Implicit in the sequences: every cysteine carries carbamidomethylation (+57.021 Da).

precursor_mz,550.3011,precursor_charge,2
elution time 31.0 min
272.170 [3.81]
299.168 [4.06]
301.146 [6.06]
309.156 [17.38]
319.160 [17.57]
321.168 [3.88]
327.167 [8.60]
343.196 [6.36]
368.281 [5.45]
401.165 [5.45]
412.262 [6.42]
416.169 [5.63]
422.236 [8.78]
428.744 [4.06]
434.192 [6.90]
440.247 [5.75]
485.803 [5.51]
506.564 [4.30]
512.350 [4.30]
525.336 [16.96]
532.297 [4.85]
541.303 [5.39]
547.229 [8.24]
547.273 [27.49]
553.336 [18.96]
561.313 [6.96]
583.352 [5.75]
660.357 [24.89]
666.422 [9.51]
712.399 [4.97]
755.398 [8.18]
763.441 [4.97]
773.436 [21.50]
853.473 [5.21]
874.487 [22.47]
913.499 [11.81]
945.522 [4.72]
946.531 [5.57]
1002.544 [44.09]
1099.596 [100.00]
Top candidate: PGATLLLDDGK, probability 99%
Modified residues: none
Chemical formula: C48H82N12O17
Precursor error: -4.0 ppm
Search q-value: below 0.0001
Taxon: Caulobacter vibrioides
Precursor neutral mass: 1098.588 Da
Ions assigned: y3-H2O (301.146), b4-H2O (309.156), y3 (319.160), b4 (327.167), internal GATL (343.196), internal LDDG (401.165), b5-H2O (422.236), y8-H2O^2 (428.744), y4 (434.192), b5 (440.247), a6 (525.336), precursor-H2O^2 (541.303), y5 (547.273), b6 (553.336), y6 (660.357), b7 (666.422), b8-H2O (763.441), y7 (773.436), y8 (874.487), y9 (945.522), y9 13C (946.531), y10 (1002.544), precursor (1099.596)

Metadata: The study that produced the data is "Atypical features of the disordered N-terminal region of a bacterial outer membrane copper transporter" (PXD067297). The sample was sourced from Caulobacter vibrioides NA1000. The sample: strain: NA1000; medium: PYE. Digestion of the proteins employed trypsin. For these measurements the instrument was timsTOF Pro.